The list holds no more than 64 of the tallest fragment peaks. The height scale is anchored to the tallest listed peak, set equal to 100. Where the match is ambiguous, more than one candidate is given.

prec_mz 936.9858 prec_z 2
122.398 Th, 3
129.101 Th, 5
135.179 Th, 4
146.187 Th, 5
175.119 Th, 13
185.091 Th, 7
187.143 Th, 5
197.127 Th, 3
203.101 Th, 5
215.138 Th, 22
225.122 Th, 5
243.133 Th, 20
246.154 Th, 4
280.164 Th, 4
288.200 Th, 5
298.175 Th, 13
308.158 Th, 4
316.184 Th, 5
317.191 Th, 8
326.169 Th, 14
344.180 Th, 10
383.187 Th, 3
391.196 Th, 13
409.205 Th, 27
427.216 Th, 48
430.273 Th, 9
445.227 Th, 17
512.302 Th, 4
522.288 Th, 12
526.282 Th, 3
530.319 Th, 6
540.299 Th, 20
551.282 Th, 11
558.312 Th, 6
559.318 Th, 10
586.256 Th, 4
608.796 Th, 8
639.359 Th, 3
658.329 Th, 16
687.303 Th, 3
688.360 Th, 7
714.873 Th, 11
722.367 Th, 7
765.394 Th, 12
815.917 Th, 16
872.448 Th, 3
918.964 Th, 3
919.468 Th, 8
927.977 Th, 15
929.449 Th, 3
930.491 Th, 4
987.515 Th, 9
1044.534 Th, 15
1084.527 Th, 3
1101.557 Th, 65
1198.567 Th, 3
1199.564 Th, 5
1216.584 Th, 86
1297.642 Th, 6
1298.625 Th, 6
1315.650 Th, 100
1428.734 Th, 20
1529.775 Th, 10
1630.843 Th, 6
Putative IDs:
- ELTTIVDGGGNKEEIAAR (prob. 99%)
PTMs: none; Formula: C78H133N23O30; Theoretical neutral mass: 1871.9589 Da; Precursor error: -1.0 ppm; Explained intensity: 80%; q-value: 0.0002; Precursor neutral mass: 1871.957 Da; Residues whose order the peaks leave open: E1-L2, N11-K12
Peak assignments: y(1) (175.119), y(2) (246.154), y(3) (317.191), y(4) (430.273), y(5) (559.318), y(6) (688.360), y(8) (930.491), y(9) (987.515), y(10) (1044.534), y(11) (1101.557), y(11)(2+) (551.282), y(12) (1216.584), y(12)(2+) (608.796), y(13) (1315.650), y(13)(2+) (658.329), y(14) (1428.734), y(14)(2+) (714.873), y(15) (1529.775), y(15)(2+) (765.394), y(16)(2+) (815.917), b(2) (243.133), b(3) (344.180), b(4) (445.227), b(5) (558.312), y(11)-NH3 (1084.527), y(12)-H2O (1198.567), y(12)-NH3 (1199.564), y(13)-NH3 (1298.625), b(2)-H2O (225.122), b(3)-H2O (326.169), b(4)-H2O (427.216), b(5)-H2O (540.299), a(2) (215.138), a(3) (316.184), parent-H2O(2+) (927.977), internal-TT-H2O (185.091), internal-TT (203.101)

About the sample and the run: The digesting enzyme was trypsin. The fragmentation method was HCD, and the measurements were made on Orbitrap Exploris 480.